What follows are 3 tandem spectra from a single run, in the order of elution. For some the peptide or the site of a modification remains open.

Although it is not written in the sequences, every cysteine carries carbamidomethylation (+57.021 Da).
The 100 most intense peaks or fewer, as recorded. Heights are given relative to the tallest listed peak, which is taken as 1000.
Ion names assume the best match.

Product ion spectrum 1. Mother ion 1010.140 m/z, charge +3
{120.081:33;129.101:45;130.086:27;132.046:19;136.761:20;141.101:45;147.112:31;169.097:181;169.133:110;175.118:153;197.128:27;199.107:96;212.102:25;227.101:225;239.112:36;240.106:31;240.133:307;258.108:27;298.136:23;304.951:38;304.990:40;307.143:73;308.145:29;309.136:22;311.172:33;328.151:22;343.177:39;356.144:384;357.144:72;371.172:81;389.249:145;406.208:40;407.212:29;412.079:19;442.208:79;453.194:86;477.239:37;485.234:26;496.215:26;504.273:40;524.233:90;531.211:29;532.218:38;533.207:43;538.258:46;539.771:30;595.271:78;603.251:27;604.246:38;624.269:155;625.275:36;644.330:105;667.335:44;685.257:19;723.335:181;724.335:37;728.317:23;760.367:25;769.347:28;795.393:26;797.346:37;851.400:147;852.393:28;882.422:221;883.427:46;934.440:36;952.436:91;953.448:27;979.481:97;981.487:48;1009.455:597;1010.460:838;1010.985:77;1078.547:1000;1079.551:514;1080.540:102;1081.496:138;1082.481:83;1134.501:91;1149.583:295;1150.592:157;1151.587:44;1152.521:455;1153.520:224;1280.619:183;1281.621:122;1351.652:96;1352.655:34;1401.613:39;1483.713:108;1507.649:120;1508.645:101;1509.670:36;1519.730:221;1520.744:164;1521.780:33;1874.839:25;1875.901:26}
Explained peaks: none
Potential peptides: none found

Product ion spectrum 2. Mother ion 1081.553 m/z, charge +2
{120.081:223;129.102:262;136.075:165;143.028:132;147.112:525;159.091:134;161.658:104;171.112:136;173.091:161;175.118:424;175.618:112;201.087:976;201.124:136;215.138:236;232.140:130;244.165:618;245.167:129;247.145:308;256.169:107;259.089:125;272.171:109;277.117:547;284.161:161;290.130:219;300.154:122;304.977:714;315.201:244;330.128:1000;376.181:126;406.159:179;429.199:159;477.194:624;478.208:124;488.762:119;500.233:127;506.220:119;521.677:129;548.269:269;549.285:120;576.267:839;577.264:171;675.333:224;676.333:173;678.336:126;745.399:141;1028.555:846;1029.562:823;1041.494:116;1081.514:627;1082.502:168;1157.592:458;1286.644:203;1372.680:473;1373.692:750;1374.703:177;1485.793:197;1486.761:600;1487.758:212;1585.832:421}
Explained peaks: none
Potential peptides: unassigned

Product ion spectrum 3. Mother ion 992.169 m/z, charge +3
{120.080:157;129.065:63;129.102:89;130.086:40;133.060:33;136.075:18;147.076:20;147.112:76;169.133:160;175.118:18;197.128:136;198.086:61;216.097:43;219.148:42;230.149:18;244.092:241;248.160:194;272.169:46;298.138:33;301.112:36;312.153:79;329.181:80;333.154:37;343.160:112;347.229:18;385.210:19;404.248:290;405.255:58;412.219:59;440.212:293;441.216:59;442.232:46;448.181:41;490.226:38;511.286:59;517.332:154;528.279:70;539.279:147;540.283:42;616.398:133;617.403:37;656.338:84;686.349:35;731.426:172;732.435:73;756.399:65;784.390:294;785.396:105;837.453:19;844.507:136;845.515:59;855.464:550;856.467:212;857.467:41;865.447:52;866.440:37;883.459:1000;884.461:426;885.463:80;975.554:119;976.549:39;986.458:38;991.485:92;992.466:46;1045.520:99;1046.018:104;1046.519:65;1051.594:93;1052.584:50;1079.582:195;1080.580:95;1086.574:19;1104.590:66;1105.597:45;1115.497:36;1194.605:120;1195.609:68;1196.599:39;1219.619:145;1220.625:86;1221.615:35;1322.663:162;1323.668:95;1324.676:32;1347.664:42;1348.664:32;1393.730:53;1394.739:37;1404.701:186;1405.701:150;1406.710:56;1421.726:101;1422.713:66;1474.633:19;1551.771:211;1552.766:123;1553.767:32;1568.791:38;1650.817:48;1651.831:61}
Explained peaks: none
Potential peptides: none found

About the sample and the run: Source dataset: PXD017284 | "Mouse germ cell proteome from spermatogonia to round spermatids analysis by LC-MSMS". Derived from Mus musculus. The proteins underwent trypsin digestion. Instrument and fragmentation method: Q Exactive HF, HCD.